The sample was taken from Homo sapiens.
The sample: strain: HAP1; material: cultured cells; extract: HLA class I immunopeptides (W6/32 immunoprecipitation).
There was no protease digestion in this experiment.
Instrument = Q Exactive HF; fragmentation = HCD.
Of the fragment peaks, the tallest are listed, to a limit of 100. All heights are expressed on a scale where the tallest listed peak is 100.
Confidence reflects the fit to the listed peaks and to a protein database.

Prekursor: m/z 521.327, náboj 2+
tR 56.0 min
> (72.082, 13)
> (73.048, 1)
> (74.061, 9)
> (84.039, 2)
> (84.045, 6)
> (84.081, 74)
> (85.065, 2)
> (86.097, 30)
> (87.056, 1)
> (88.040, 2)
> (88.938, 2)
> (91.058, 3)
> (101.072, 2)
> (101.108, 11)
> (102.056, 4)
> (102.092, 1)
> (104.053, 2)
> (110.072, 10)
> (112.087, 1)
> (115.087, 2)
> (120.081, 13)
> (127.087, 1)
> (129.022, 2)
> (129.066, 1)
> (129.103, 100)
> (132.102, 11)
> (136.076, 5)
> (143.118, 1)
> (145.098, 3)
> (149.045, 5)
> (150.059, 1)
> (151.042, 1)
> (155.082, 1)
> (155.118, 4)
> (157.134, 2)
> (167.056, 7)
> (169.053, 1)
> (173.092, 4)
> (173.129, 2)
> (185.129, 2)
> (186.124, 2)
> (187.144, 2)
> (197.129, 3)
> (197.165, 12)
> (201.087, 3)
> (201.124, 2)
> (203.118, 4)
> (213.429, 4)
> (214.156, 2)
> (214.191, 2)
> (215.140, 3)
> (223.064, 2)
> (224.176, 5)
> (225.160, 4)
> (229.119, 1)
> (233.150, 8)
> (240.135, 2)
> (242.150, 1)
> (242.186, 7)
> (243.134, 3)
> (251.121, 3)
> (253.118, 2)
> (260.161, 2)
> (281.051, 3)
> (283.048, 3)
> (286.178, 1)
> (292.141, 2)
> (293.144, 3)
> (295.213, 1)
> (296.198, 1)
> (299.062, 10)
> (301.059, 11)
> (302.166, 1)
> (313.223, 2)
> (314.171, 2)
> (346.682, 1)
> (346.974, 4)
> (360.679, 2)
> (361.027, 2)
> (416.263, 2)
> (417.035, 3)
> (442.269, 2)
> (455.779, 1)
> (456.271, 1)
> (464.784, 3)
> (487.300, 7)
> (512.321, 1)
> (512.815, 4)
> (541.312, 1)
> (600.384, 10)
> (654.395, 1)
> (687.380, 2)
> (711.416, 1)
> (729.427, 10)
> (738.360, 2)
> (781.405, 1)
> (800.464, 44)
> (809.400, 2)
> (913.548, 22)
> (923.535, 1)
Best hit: KLAELARQL [0.99]
Elemental formula: C46H84N14O13 | Calculated mass: 1040.6342 Da | Cleavages seen: 8 of 8 | Source protein: HAUS augmin-like complex subunit 7 (HAUS7, Q99871) | Location: 214-222 | Neutral mass: 1040.639 Da
Marked peaks: 84.045 [imm E-18], 84.081 [imm K-17], 86.097 [imm L/I], 101.072 [imm Q], 101.108 [a1], 102.056 [imm E], 112.087 [imm R-17], 132.102 [y1], 214.191 [a2], 224.176 [b2-18], 225.160 [b2-17], 242.150 [y2-18], 242.186 [b2], 243.134 [y2-17], 260.161 [y2], 295.213 [b3-18], 296.198 [b3-17], 313.223 [b3], 314.171 [int. LAE], 416.263 [y3], 442.269 [b4], 455.779 [b8^2], 487.300 [y4], 512.321 [precursor-18^2], 512.815 [precursor-17^2], 600.384 [y5], 711.416 [y6-18], 729.427 [y6], 800.464 [y7], 913.548 [y8]